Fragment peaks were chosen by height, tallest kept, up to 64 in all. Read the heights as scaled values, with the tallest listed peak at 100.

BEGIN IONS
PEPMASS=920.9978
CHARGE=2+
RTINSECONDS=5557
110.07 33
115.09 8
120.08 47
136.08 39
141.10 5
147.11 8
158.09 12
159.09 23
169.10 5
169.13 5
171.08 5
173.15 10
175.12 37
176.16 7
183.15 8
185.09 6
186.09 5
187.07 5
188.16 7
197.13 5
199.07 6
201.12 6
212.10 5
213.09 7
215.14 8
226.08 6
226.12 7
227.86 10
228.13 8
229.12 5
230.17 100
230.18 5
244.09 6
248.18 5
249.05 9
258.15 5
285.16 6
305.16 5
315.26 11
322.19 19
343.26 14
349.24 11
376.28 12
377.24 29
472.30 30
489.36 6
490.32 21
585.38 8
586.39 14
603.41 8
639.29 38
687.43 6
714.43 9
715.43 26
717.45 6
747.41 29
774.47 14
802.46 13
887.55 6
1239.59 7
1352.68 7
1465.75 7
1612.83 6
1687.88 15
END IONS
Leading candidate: (tmt)-FLLNGISIDGMEFR - firm
Modified residues: a TMT 6/10/11-plex tag on the N-terminus
Elemental formula: C81[13C]4H134N19[15N]O23S
Monoisotopic mass: 1839.9756 Da
Error: +3.0 ppm
Intensity explained: 42%
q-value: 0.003
Precursor neutral mass: 1839.981 Da
Order not shown by the fragments: S7-D9, G10-E12
Peak annotations:
mz,ion
120.08,F immonium
158.09,y1-NH3+
175.12,y1+
230.17,whole tag
258.15,internal GIS
285.16,internal LNG
305.16,y2-NH3+
322.19,y2+
349.24,a1+
377.24,b1+
490.32,b2+
603.41,b3+
639.29,y5+
717.45,b4+
774.47,b5+
887.55,b6+

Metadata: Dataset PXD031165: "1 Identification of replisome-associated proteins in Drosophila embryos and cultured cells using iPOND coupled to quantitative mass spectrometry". In terms of species, the sample is from Drosophila melanogaster. iPOND (isolation of proteins on nascent DNA) coupled to TMT quantitative proteomics was used to identify replication fork-associated proteins in post-MZT Drosophila embryos and cultured S2 cells. EdU pulse-labelled samples were compared with thymidine chase controls across biological replicates multiplexed in one TMT experiment per system. Sample conditions: extract: iPOND streptavidin pull-down of EdU-labelled nascent chromatin; multiplexed conditions: EdU pulse and thymidine chase replicates. Proteolytic enzyme: trypsin. Precursors were fragmented using HCD.